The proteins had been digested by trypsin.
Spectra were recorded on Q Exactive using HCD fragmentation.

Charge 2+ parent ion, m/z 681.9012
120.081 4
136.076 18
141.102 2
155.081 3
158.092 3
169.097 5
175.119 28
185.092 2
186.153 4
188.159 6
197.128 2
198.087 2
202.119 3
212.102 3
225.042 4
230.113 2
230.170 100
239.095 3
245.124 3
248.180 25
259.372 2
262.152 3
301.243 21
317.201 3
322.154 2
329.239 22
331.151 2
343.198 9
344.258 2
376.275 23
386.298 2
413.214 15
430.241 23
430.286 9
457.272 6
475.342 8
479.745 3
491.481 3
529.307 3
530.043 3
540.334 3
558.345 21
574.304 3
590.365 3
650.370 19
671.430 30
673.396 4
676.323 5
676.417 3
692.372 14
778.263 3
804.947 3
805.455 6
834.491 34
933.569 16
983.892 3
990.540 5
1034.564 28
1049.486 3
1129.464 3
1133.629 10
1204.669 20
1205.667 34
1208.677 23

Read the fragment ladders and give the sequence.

The neutral mass of the precursor (m/z 681.9012, 2+) is 1361.788 Da.

y ions in order from the C-terminus, measured from water plus a proton (19.018):
y1 175.119: +156.101 = R
y2 262.152: +87.033 = S
y4 430.241: +168.089 = possibly A + P (order not shown)
y5 529.307: +99.066 = V
y6 692.372: +163.065 = Y
y7 805.455: +113.083 = L/I
y9 1034.564: +229.109 = possibly Q + T (order not shown)
Last y -> MH+ (whole peptide): 328.23 = V with the terminal +229.16

b ladder, read from the N-terminal end, beginning with a proton (1.007):
b1 329.239: +328.232 = V with the terminal +229.16
b2 430.286: +101.047 = T
b3 558.345: +128.059 = Q
b4 671.430: +113.085 = L/I
b5 834.491: +163.061 = Y
b6 933.569: +99.078 = V

So far the sequence reads (+229.16)-VTQLYV[168.089]SR, with masses in place of the unread parts. I and L are not distinguished.

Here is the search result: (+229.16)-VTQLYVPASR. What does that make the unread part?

PA accounts for the 168.089 gap (calc. 168.090).
Total: 1361.787 Da calculated, 1361.788 Da from the precursor.

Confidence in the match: near certain
Matched peaks: 175.119: y1 | 262.152: y2 | 430.241: y4 | 529.307: y5 | 692.372: y6 | 805.455: y7 | 1034.564: y9 | 329.239: b1 | 430.286: b2 | 558.345: b3 | 671.430: b4 | 834.491: b5 | 933.569: b6 | 158.092: y1-NH3 | 245.124: y2-NH3 | 413.214: y4-NH3 | 540.334: b3-H2O | 301.243: a1 | 141.102: int. PA-CO | 169.097: int. PA | 197.128: int. VP | 202.119: int. TQ-CO | 212.102: int. TQ-H2O | 230.113: int. TQ | 343.198: int. TQL | 136.076: immonium Y | 230.170: cleaved tag